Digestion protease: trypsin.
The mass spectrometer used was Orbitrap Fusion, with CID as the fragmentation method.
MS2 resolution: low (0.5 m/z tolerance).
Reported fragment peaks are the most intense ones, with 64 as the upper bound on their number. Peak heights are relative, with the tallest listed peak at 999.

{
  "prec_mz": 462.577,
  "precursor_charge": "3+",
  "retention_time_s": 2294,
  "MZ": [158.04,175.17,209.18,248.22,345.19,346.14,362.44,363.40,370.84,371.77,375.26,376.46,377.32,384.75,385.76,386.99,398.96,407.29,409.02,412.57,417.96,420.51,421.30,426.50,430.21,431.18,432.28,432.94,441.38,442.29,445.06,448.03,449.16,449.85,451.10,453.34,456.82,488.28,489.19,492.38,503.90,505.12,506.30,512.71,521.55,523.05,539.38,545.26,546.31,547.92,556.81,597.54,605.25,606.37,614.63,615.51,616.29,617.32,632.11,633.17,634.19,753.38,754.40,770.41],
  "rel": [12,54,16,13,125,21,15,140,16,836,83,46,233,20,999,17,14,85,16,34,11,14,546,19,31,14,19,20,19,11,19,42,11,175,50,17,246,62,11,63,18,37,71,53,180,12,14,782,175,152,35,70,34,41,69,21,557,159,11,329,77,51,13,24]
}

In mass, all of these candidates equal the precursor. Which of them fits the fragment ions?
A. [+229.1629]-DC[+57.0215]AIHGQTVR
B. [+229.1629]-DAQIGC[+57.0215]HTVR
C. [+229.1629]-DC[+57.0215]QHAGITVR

C
Looking at matched b and y ions, we get 10 for A, 9 for B and 19 for C.

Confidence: high
Identified fragments: 175.17: y1, 375.26: y3, 488.28: y4, 545.26: y5, 616.29: y6, 377.32: y7^2, 521.55: y9^2, 345.19: b1, 505.12: b2, 633.17: b3, 770.41: b4, 385.76: b4^2, 421.30: b5^2, 449.85: b6^2, 506.30: b7^2, 556.81: b8^2, 606.37: b9^2, 547.92: b8-18^2, 605.25: a3, 456.82: parent-18^3, 489.19: y4 M+1, 546.31: y5 M+1, 617.32: y6 M+1, 634.19: b3 M+1